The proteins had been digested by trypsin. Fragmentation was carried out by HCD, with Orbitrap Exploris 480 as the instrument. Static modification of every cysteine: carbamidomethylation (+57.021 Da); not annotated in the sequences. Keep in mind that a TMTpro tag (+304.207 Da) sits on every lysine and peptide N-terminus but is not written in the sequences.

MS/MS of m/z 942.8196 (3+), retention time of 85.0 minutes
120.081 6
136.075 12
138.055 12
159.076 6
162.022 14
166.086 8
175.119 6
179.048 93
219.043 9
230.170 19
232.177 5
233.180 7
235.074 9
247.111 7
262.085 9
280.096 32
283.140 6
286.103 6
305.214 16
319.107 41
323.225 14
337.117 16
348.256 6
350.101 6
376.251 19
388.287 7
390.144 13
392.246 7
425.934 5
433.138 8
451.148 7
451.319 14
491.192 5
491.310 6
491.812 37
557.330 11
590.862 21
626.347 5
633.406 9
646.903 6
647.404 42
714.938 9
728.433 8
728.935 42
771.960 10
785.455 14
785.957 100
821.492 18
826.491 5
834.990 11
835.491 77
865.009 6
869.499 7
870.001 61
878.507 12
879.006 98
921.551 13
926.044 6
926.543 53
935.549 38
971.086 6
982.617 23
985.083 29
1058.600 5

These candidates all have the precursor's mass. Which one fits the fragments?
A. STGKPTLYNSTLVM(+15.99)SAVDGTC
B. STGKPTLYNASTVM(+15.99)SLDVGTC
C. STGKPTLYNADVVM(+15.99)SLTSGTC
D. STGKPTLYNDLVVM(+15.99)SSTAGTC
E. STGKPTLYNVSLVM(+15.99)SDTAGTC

Candidate E: STGKPTLYNVSLVM(+15.99)SDTAGTC.

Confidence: 0.99
Peak labels: y1 (179.048), y2 (280.096), y3 (337.117), b1 (392.246), b4 (982.617), b4²⁺ (491.812), b6²⁺ (590.862), b7²⁺ (647.404), b8²⁺ (728.935), b9²⁺ (785.957), b10²⁺ (835.491), b11²⁺ (879.006), b12²⁺ (935.549), b13²⁺ (985.083), b14²⁺ (1058.600), y2-H2O (262.085), y3-H2O (319.107), y4-H2O (390.144), y5-H2O (491.192), b10-H2O²⁺ (826.491), b11-H2O²⁺ (870.001), b12-H2O²⁺ (926.543), internal TG (159.076), internal M(+15.99)S (235.074), internal VM(+15.99) (247.111), internal M(+15.99)SD (350.101), internal M(+15.99)SDT (451.148), Imm-Y (136.075), cleaved tag (305.214)